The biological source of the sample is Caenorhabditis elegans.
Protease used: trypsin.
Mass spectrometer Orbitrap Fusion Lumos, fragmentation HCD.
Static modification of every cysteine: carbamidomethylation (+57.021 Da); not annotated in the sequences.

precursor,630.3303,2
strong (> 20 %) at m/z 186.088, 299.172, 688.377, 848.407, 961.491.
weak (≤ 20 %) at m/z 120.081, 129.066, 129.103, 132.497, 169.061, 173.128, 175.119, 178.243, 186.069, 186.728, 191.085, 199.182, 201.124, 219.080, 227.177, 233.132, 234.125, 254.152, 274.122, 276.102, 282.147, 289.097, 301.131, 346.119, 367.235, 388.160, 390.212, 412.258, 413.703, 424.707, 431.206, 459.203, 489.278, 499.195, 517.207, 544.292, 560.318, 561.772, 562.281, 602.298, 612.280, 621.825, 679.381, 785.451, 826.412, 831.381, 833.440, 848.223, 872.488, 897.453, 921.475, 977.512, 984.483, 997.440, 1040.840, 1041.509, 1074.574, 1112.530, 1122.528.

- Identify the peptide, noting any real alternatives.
  GQLLCGAAVNTR
How sure: very high
Alternatives: none found

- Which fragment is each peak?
  129.07 → int GA
169.06 → b2-NH3
175.12 → y1
186.09 → b2
199.18 → int LL-CO
227.18 → int LL
274.12 → int LC
282.15 → b3-NH3
289.10 → int CGA
299.17 → b3
390.21 → y3
412.26 → b4
424.71 → y8++
489.28 → y4
560.32 → y5
612.28 → b6-NH3
621.83 → precursor-NH3++
688.38 → y7
831.38 → y8-NH3
848.41 → y8
961.49 → y9
1074.57 → y10

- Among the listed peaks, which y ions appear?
  y1, y3, y4, y5, y7, y8, y9 and y10.

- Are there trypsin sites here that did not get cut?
  None were missed.